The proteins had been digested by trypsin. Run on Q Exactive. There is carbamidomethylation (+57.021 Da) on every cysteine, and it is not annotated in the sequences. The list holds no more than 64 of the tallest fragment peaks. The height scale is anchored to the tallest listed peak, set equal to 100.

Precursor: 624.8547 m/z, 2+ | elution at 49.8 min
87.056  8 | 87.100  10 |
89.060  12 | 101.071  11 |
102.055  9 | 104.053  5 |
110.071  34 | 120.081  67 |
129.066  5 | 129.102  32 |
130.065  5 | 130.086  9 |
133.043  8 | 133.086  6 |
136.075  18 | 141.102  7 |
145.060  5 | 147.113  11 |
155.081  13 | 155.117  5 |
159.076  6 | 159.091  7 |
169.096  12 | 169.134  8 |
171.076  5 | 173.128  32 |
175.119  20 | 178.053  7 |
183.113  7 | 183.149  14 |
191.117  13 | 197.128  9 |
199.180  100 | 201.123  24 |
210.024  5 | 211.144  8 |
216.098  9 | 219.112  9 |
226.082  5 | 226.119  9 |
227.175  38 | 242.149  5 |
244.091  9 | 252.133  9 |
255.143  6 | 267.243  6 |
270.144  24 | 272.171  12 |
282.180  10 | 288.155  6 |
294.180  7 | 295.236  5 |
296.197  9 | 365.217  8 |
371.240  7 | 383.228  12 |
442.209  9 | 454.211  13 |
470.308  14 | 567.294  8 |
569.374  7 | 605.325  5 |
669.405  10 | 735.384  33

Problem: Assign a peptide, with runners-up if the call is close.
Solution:
1) ILSSLPALCFK (prob. 99%)

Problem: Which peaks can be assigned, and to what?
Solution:
147.113 → y1
294.180 → y2
454.211 → y3
567.294 → y4
735.384 → y6
227.175 → b2
129.102 → y1-H2O
130.086 → y1-NH3
296.197 → b3-H2O
383.228 → b4-H2O
199.180 → a2
270.144 → int(LSS-H2O)
282.180 → int(LPA)
288.155 → int(LSS)
442.209 → int(PALC)
120.081 → imm(F)
133.043 → imm(C(cam))

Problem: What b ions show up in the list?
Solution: b2.

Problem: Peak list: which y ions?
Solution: y1, y2, y3, y4 and y6.

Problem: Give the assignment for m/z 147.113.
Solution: It is y1 at m/z 147.113: the last residue (K), charge 1+.